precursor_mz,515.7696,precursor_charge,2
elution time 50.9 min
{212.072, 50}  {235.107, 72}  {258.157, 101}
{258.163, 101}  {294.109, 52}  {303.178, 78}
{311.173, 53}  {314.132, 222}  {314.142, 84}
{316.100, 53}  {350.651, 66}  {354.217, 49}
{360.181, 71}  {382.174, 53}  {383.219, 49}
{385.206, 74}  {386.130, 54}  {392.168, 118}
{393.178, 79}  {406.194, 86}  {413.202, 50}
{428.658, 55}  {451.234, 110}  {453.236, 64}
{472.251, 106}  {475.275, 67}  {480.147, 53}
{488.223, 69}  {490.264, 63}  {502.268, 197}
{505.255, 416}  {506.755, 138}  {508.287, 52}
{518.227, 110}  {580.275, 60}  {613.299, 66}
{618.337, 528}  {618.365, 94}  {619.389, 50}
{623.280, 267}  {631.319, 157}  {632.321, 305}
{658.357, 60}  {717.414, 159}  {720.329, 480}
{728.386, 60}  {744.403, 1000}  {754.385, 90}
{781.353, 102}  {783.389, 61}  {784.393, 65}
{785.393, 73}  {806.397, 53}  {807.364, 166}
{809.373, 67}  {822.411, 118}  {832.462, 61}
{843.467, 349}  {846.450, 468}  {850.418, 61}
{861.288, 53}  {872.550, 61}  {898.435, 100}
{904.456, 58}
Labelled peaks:
  314.132 b3
  385.206 a4
  392.168 y3
  413.202 b4
  472.251 y8++
  488.223 y4-NH3
  505.255 y4
  508.287 b5-H2O
  618.337 y5
  717.414 y6
  846.450 y7
ID: SPEVILGC(cam)R
Estimated probability: 99%
PTMs: carbamidomethylation on C8 | Formula: C43H75N13O14S | Precursor mass error: -3.0 ppm | Matched intensity: 27% | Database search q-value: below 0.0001 | Protein: Protein kinase dsk1 (dsk1, P36616) | Protein positions: 382-390 | Residues whose order the peaks leave open: G7-R9

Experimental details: Sampled organism(s): Schizosaccharomyces pombe 927. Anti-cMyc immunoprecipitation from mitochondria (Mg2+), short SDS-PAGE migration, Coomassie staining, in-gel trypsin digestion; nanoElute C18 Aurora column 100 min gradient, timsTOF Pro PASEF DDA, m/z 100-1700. The sample: material: mitochondria; extract: anti-cMyc immunoprecipitate. Protease: trypsin. Spectra were acquired on timsTOF Pro.